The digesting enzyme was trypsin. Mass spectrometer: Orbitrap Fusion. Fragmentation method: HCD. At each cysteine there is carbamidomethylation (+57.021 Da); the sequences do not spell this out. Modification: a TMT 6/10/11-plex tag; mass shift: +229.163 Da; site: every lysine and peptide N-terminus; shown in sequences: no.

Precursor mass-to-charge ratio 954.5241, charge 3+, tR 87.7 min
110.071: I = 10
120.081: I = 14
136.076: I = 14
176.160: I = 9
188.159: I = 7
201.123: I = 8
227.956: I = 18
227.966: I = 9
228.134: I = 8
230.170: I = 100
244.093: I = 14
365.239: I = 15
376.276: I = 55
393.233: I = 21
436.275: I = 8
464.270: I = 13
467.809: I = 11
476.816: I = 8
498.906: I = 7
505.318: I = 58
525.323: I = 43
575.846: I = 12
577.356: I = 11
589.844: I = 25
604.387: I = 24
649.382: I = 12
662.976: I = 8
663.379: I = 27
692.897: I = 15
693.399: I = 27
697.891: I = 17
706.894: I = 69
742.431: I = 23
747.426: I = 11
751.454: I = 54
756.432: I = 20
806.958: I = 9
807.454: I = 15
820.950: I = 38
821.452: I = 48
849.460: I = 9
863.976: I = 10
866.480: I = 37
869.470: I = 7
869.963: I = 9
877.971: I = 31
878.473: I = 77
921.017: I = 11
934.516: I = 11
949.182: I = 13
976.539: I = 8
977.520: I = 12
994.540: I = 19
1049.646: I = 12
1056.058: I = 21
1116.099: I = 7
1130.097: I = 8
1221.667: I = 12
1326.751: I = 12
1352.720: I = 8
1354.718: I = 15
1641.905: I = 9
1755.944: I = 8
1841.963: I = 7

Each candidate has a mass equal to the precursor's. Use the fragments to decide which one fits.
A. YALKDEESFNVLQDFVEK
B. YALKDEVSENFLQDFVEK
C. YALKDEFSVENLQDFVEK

C. The b and y ions that match come to 17 for A, 17 for B and 21 for C.

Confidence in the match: confident
Fragment annotation: 120.081 (F immonium) | 136.076 (Y immonium) | 228.134 (int NL) | 230.170 (intact tag) | 244.093 (int EN) | 365.239 (a1) | 376.276 (y1) | 393.233 (b1) | 436.275 (a2) | 464.270 (b2) | 467.809 (b4 2+) | 505.318 (y2) | 525.323 (b5 2+) | 577.356 (b3) | 589.844 (b6 2+) | 604.387 (y3) | 663.379 (b7 2+) | 697.891 (b8-H2O 2+) | 706.894 (b8 2+) | 747.426 (b9-H2O 2+) | 751.454 (y4) | 756.432 (b9 2+) | 820.950 (b10 2+) | 821.452 (b10 2+ M+1) | 849.460 (y5-NH3) | 866.480 (y5) | 877.971 (b11 2+) | 934.516 (b12 2+) | 976.539 (y6-H2O) | 977.520 (y6-NH3) | 994.540 (y6) | 1049.646 (b5) | 1056.058 (b14 2+) | 1221.667 (y8)